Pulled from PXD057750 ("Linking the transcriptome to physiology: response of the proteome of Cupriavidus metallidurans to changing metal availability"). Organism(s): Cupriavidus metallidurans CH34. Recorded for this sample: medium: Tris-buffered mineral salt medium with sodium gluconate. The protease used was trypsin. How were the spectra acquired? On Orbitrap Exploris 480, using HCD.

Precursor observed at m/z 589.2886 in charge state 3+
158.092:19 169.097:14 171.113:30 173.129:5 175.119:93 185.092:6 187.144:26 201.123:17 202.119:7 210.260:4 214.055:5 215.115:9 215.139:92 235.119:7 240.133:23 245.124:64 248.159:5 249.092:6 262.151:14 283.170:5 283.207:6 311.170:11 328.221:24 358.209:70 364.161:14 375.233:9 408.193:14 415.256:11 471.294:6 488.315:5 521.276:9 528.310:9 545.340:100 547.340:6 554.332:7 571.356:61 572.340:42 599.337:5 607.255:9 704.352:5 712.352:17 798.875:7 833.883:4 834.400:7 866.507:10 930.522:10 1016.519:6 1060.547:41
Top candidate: VAGDPEHPGTQGVLC[Carbamidomethyl]TK
How sure: 90%
Elemental formula: C74H120N22O26S
Monoisotopic mass: 1764.8465 Da
Mass error: -1.4 ppm
Intensity explained: 12%
Bonds covered: 7 of 16
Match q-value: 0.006
From protein: Molybdopterin oxidoreductase (Rmet_3151, Q1LIK3)
Organism: Cupriavidus metallidurans
Measured neutral mass: 1764.844 Da
Marked peaks:
1060.55	y10
171.11	b2
712.35	y13++
408.19	y3
521.28	y4
248.16	y2
833.88	y16++